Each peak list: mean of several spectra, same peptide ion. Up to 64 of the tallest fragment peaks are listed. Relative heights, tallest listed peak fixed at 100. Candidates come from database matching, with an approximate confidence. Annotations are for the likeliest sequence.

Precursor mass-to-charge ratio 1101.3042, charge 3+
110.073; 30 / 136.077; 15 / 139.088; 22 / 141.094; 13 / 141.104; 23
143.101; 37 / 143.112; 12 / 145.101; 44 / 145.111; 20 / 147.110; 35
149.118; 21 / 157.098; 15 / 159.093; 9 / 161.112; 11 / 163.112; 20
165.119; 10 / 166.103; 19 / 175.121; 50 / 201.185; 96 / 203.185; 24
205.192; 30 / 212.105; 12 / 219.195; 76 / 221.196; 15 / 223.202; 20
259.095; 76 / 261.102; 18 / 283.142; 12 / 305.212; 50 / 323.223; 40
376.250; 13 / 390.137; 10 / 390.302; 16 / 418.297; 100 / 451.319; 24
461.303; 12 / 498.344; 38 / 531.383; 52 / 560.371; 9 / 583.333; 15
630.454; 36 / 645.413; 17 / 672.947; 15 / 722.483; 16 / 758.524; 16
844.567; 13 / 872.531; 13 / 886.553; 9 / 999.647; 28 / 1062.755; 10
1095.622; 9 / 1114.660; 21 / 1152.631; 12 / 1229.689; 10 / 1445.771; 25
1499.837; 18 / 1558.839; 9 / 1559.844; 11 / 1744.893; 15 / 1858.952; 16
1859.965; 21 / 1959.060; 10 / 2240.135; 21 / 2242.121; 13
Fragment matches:
mz,ion
175.121,y1 +R
498.344,y4 +PLL
645.413,y5 +F
886.553,y7 +QL
999.647,y8 +I
1114.660,y9 +D
1229.689,y10 +D
1445.771,y12 +SE
1558.839,y13 +L
1744.893,y15 +GE
1858.952,y16 +N
2240.135,y20
418.297,b1 +[+304.2054]-L
531.383,b2 +I
630.454,b3 +V
1062.755,b4 +K[+304.2054]
672.947,b7++ +PNA
722.483,b8++ +V
872.531,b11++ +NGE
390.302,a1
1095.622,precursor-NH3+++
283.142,int(PNA)
305.212,whole tag
1559.844,y13 isotope
1859.965,y16 isotope
Proposed peptide: [+304.2054]-LIVK[+304.2054]PNAVNGELSEDDIQLFPLLR, probability 99%
Mods: an iTRAQ 8-plex tag on the N-terminus and an iTRAQ 8-plex tag on K4
Chemical formula: C136[13C]14H249N37[15N]2O43
Explained intensity: 40%
Species: Escherichia coli
Residues the ladder does not order: P5-A7, G10-E11, S13-E14, Q18-L19, P21-L23

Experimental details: The material is from Escherichia coli. Fragmentation = HCD.